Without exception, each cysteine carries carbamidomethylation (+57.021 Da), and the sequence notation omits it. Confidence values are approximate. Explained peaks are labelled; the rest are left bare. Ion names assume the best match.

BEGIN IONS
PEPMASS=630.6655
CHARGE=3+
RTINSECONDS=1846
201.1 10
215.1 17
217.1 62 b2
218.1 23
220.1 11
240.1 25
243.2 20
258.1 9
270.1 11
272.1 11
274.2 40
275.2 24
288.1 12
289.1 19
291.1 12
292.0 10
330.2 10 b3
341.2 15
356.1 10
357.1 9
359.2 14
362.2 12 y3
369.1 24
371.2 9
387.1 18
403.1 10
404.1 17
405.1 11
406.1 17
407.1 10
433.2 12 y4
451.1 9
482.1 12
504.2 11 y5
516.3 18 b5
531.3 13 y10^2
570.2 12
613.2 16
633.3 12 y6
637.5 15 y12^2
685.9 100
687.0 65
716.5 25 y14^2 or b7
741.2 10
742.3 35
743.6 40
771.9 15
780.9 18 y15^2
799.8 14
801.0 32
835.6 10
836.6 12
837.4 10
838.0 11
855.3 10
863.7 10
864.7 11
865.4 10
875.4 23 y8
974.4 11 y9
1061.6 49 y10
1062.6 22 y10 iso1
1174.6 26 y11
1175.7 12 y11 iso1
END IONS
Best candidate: SEIEGTVISVNQEAASKK, 0.99
PTMs: none | Molecular formula: C79H136N22O31 | Theoretical neutral mass: 1888.9742 Da | Matched intensity: 29% | Cleavages seen: 12 of 17 | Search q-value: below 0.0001 | Source protein: Putative efflux system component YknX (yknX, O31710) | Protein positions: 186-203 | Organism: Bacillus subtilis | Precursor neutral mass: 1888.975 Da

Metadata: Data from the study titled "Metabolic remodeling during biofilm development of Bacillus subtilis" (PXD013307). The origin of the sample is Bacillus subtilis subsp. subtilis NCIB 3610 = ATCC 6051 = DSM 10. Conditions of this sample: strain: NCIB 3610; material: pellicle biofilm cells; time: 28 h. Digest: trypsin. Which fragmentation method? HCD. MS2 resolution: low (0.5 m/z tolerance).